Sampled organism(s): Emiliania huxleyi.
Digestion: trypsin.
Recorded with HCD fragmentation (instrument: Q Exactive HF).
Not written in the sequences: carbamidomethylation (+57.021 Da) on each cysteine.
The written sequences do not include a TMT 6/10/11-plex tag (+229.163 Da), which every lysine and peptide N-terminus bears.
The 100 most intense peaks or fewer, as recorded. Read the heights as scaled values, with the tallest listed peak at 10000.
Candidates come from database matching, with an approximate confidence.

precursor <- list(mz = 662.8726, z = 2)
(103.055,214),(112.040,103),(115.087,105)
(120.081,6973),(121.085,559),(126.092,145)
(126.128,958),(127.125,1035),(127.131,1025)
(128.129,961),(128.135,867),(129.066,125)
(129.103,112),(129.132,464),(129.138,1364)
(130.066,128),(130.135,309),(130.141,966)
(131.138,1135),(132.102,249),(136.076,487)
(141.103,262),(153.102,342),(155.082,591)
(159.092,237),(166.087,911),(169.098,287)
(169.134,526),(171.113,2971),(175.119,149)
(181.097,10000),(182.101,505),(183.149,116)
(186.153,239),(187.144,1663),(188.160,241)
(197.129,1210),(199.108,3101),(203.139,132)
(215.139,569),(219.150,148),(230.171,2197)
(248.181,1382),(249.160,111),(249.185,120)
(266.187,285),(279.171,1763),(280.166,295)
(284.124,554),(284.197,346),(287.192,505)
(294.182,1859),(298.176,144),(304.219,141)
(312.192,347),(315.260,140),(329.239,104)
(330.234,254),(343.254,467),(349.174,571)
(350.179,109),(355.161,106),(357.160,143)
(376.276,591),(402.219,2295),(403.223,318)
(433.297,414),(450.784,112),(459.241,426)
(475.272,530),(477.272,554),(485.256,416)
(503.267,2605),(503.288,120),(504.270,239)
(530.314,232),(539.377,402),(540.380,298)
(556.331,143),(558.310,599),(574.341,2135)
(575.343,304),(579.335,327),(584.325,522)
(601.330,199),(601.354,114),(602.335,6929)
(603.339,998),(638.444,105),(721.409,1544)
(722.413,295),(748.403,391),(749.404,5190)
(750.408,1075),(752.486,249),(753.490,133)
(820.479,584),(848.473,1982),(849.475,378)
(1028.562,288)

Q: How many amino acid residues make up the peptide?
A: The peptide is 10 residues long.

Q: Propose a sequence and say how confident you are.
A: GDTVFVPTIF - 0.99

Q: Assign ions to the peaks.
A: imm(F) 120.081, imm(F) isotope 121.085, tag reporter 126.128, tag reporter 127.125, tag reporter 127.131, tag reporter 128.129, tag reporter 128.135, tag reporter 129.132, tag reporter 129.138, tag reporter 130.135, tag reporter 130.141, tag reporter 131.138, y1 166.087, internal VP-CO 169.134, internal PT-CO 171.113, internal PT-H2O 181.097, internal PT-H2O isotope 182.101, internal TI-CO 187.144, internal VP 197.129, internal PT 199.108, internal TI 215.139, intact tag 230.171, y2 279.171, internal VPT-H2O 280.166, b1 287.192, internal PTI-H2O 294.182, internal VPT 298.176, internal PTI 312.192, b2 402.219, b2 isotope 403.223, a3 475.272, y4 477.272, b3-H2O 485.256, b3 503.267, b3 isotope 504.270, a4 574.341, a4 isotope 575.343, b4-H2O 584.325, b4 602.335, b4 isotope 603.339, a5 721.409, a5 isotope 722.413, b5 749.404, b5 isotope 750.408, a6 820.479, b6 848.473, b6 isotope 849.475, b8-H2O 1028.562

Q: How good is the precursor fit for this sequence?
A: The m/z calculates to 662.8711, so the error is +2.2 ppm.

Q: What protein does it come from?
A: GS catalytic domain-containing protein (EHUX00137_LOCUS23940, A0A7S3SNW3), residues 180 to 189 (not unique: other genes encoding it, 1).